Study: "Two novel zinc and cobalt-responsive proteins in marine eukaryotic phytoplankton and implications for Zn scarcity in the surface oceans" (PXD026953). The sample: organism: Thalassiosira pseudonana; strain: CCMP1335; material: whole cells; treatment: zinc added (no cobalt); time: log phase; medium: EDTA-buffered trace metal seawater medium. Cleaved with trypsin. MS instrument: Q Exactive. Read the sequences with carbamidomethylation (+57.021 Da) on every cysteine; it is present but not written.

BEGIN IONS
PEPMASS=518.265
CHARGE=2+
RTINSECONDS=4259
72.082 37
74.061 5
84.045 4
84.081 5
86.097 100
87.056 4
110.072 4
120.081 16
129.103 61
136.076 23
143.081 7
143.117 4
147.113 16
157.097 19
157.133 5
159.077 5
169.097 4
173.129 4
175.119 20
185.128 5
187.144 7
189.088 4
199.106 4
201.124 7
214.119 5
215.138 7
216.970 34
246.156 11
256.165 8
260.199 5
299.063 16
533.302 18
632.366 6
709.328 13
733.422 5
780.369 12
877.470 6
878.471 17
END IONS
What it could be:
* AALAGGFSDAR	0.98
Mods: none; Chemical formula: C44H70N14O15; Calculated mass: 1034.5145 Da; Explained intensity: 35%; Bond coverage: 5 of 10; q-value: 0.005; Source protein: Uncharacterized protein (THAPSDRAFT_985, B8BT04); Position in protein: 124-134; Stretches of unproven order: G5-D9
Annotated peaks: 86.097 L/I immonium, 120.081 F immonium, 143.081 b2, 175.119 y1, 246.156 y2, 256.165 b3, 709.328 y7, 780.369 y8